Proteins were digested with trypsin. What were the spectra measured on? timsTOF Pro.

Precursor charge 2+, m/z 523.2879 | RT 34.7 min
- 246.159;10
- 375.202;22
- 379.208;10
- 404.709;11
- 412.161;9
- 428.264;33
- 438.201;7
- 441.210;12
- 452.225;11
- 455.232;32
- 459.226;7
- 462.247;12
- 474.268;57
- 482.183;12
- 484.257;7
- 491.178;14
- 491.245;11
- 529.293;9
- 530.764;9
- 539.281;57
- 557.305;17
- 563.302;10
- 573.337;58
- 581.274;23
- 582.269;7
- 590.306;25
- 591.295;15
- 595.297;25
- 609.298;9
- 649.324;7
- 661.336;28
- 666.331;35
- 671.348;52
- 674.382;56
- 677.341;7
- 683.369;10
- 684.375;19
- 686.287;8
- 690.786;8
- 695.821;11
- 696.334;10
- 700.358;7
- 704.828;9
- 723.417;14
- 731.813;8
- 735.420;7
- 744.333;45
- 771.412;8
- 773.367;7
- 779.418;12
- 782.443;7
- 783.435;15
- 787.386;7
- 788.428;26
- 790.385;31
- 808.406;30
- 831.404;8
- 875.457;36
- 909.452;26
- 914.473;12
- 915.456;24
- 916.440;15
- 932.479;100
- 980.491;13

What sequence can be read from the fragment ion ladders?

Precursor at m/z 523.2879 and 2+, hence neutral mass 1044.561 Da.

Stepping through the y ions from the C-terminus, beginning from water plus a proton (19.018):
y2 246.159: +227.141 = a gap that may be A + R, or L/I + N, or Q + V (this step gives no order)
y3 375.202: +129.043 = E
y4 474.268: +99.066 = V
y5 573.337: +99.069 = V
y6 674.382: +101.045 = T
y7 788.428: +114.046 = N
y8 875.457: +87.029 = S
y9 932.479: +57.022 = G
Delta (MH+ - last y): 113.09 = L/I

Reading, N- to C-terminus: LGSNTVVE[gap 227.141] (unresolved stretches are given as masses). Leu and Ile weigh the same, so both are written L.

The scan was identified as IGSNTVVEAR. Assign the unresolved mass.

AR weighs 227.138, for the gap of 227.141.
Total: 1044.556 Da calculated, 1044.561 Da from the precursor.

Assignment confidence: high, 99%
Annotated peaks: 932.479 is y(9), 573.337 is y(5), 474.268 is y(4), 674.382 is y(6), 875.457 is y(8), 455.232 is b(5)-H2O, 788.428 is y(7), 915.456 is y(9)-NH3, 375.202 is y(3), 914.473 is y(9)-H2O, 246.159 is y(2), 771.412 is y(7)-NH3